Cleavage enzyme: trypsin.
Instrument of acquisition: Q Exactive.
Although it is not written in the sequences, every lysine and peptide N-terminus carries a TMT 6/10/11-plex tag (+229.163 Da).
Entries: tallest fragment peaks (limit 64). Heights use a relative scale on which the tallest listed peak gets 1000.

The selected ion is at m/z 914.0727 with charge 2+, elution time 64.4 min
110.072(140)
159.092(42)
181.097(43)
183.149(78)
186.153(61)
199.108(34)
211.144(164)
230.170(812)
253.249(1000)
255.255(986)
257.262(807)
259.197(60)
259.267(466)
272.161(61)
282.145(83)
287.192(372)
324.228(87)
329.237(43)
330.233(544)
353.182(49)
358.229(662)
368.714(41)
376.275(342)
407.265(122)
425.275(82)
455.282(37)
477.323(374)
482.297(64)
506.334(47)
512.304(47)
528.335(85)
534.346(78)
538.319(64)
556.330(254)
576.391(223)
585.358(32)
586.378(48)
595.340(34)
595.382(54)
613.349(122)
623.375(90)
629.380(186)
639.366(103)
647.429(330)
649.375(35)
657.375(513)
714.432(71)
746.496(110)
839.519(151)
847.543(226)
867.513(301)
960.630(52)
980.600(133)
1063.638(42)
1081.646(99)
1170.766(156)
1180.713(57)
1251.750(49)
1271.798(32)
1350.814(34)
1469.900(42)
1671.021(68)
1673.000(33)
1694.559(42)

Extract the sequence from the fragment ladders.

Precursor m/z = 914.0727, charge = 2+, neutral mass = 1826.131 Da.

y-ion series, C-terminus onward, starting at 19.018 (water plus a proton):
y1 376.275: +357.257 = K(+229.16)
y2 477.323: +101.048 = T
y3 576.391: +99.068 = V
y4 647.429: +71.038 = A
y5 746.496: +99.067 = V
y6 847.543: +101.047 = T
y7 960.630: +113.087 = L/I
y9 1170.766: +210.136 = a gap that could be L/I + P
y(n) 1469.900: +299.134 = an unassigned stretch
MH+ minus the last y ion: 357.24 = a gap that could be Q, or A + G, after taking off the terminal +229.16

b series | from N-terminus | start H+ (1.007):
b1 287.192: +286.185 = G with the terminal +229.16
b2 358.229: +71.037 = A
b3 455.282: +97.053 = P
b4 556.330: +101.048 = T
b5 657.375: +101.045 = T
b7 867.513: +210.138 = a gap that could be L/I + P
b8 980.600: +113.087 = L/I
b9 1081.646: +101.046 = T
b10 1180.713: +99.067 = V
b11 1251.750: +71.037 = A
b12 1350.814: +99.064 = V
From the final b ion to the full peptide (MH+, water subtracted): 458.31 = a gap that could be K(+229.16) + T

These steps get as far as GAPTT[gap 210.138]LTVAVTK, leaving the gaps open. Read L as L or I.

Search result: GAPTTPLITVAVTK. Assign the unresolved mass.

210.138 Da is PL, whose residues add up to 210.137.
Whole peptide: calculated 1826.128 Da, measured 1826.131.

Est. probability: 0.99
Fragment assignments:
m/z 230.170: whole tag
m/z 358.229: b(2)
m/z 330.233: a(2)
m/z 657.375: b(5)
m/z 477.323: y(2)
m/z 287.192: b(1)
m/z 376.275: y(1)
m/z 647.429: y(4)
m/z 867.513: b(7)
m/z 556.330: b(4)
m/z 847.543: y(6)
m/z 576.391: y(3)
m/z 629.380: a(5)
m/z 211.144: internal-PL
m/z 1170.766: y(9)
m/z 839.519: a(7)
m/z 980.600: b(8)
m/z 746.496: y(5)
m/z 639.366: b(5)-H2O
m/z 1081.646: b(9)
m/z 623.375: internal-PTTPLI
m/z 324.228: internal-PLI
m/z 528.335: a(4)
m/z 425.275: internal-TPLI
m/z 183.149: internal-PL-CO
m/z 538.319: b(4)-H2O
m/z 272.161: internal-TVA
m/z 259.197: a(1)
m/z 1180.713: b(10)
m/z 595.382: internal-PLITVA
m/z 960.630: y(7)
m/z 1251.750: b(11)
m/z 181.097: internal-PT-H2O
m/z 1469.900: y(12)
m/z 1063.638: b(9)-H2O
m/z 455.282: b(3)
m/z 1350.814: b(12)
m/z 199.108: internal-PT
Looks chimeric with: VVSAAGWTATHYATQLTVDGTK, charge 3, m/z 912.50; its peaks: y(3) 534.346, b(4) 586.378, y(4) 649.375, b(6) 714.432